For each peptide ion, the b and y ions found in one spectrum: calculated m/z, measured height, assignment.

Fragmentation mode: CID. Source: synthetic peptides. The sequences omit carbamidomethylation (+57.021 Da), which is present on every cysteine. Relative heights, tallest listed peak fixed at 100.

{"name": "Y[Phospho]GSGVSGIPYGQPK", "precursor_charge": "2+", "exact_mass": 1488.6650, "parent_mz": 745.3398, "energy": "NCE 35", "masses": [244.166,301.058,388.090,429.246,445.112,544.180,592.309,595.314,631.212,688.234,689.362,801.318,802.446,859.467,946.499,1045.568,1061.434,1102.589,1118.455,1246.514], "heights": [4,1,2,4,1,12,2,3,3,3,100,38,11,12,35,2,3,3,1,11], "annotation": ["y2","b2","b3","y4","b4","b5","y5","y12++","b6","b7","y6","b8","y7","y8","y9","y10","b10","y11","b11","b12"]}

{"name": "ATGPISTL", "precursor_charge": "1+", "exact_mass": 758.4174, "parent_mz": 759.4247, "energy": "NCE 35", "masses": [320.182,327.166,440.250,527.282,530.318,587.340,628.330,688.388], "heights": [3,3,58,31,40,100,34,5], "annotation": ["y3","b4","b5","b6","y5","y6","b7","y7"]}

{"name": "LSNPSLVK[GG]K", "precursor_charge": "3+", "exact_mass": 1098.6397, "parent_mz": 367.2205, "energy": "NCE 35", "masses": [147.113,195.129,201.123,244.663,301.205,315.166,344.721,389.251,393.248,412.219,450.269,477.274,488.319,493.785,499.251,601.403,612.335,688.435,785.488], "heights": [5,2,24,26,17,5,2,46,58,7,98,4,90,100,33,41,22,1,3], "annotation": ["y1","y2++","b2","y3++","y4++","b3","y5++","y2","y6++","b4","y7++","b8++","y3","y8++","b5","y4","b6","y5","y6"]}

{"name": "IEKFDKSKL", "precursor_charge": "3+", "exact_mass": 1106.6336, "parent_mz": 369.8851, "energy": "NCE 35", "masses": [186.118,238.166,243.134,260.197,295.679,317.166,347.229,381.213,424.729,433.261,475.324,488.777,497.782,518.297,590.351,633.324,737.419], "heights": [1,100,11,10,2,8,5,1,24,45,10,50,60,2,3,41,5], "annotation": ["b3++","y4++","b2","y2","y5++","b5++","y3","b6++","b7++","y7++","y4","b8++","y8++","b4","y5","b5","y6"]}

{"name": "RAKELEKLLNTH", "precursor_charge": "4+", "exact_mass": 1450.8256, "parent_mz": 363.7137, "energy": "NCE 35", "masses": [129.066,156.077,186.087,200.127,228.146,242.629,243.145,257.124,285.840,299.687,323.534,356.240,371.167,399.243,408.903,428.256,432.582,432.926,484.251,485.283,541.340,548.803,597.336,598.367,612.851,725.430,727.410], "heights": [21,32,3,11,26,9,32,12,18,21,26,38,32,3,5,48,11,8,100,35,8,17,18,17,2,5,8], "annotation": ["y2++","y1","y3++","b5+++","b2","y4++","b4++","y2","b7+++","b5++","b8+++","b3","y3","b10+++","y10+++","b7++","y11+++","b11+++","y4","b4","b9++","y9++","y5","b5","y10++","y6","b6"]}

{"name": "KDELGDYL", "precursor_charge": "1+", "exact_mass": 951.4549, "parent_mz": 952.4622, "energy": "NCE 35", "masses": [373.172,410.192,467.214,486.256,543.277,580.298,658.304,709.340,821.368,824.367], "heights": [3,1,2,8,13,8,100,7,81,6], "annotation": ["b3","y3","y4","b4","b5","y5","b6","y6","b7","y7"]}

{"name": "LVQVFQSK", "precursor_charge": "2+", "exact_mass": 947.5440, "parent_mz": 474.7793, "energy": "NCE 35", "masses": [213.160,234.145,341.218,362.203,368.703,418.237,440.287,509.272,587.355,608.340,715.414,736.399,802.446,835.467], "heights": [27,6,22,6,38,4,10,24,4,37,4,100,3,3], "annotation": ["b2","y2","b3","y3","y6++","y7++","b4","y4","b5","y5","b6","y6","b7","y7"]}

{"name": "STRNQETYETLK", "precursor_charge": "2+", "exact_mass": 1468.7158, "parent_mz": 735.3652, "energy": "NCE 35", "masses": [260.197,345.188,361.245,409.194,442.224,459.231,490.287,506.253,555.247,563.275,587.290,605.770,641.325,653.350,662.312,691.849,716.332,754.398,817.380,883.441,980.443,1011.499,1109.486,1125.542,1210.533,1323.618], "heights": [18,11,46,3,3,12,24,1,13,4,25,27,8,34,5,3,64,32,44,13,46,7,100,15,63,78], "annotation": ["y2","b3","y3","b7++","y7++","b4","y4","y8++","b9++","y9++","b5","b10++","y10++","y5","b11++","y11++","b6","y6","b7","y7","b8","y8","b9","y9","b10","b11"]}